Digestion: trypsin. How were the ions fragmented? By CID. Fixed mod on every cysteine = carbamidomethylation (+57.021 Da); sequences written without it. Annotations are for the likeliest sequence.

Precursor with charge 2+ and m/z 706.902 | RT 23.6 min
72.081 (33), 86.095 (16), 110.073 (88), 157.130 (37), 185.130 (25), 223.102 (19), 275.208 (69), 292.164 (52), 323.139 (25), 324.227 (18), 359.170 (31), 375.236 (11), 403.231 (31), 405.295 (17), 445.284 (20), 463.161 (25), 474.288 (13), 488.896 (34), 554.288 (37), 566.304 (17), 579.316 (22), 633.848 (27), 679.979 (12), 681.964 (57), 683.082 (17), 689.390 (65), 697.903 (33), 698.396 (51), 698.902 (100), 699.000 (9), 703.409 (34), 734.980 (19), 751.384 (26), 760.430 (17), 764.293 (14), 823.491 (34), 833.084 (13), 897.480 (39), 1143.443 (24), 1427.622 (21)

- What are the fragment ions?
  y2 +KK at 275.208, y6 at 703.409, y7 +G at 760.430, y8 +H at 897.480, y10(2+) +FL at 579.316, b2 +LA at 185.130, b4 +AF at 403.231, b8 at 823.491, b12(2+) at 633.848, a4 at 375.236, prec-H2O(2+) at 697.903, prec-NH3(2+) at 698.396, immonium L/I at 86.095, immonium H at 110.073

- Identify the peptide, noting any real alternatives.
  LAAFLHGISNNKK (99%)

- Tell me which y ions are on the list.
  y2, y6, y7, y8 and y10.

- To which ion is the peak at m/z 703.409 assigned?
  m/z 703.409: y6, the last 6 residues (ISNNKK), charge 1+.

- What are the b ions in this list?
  b2, b4, b8 and b12.

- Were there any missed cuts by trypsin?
  1, C-terminal to K12.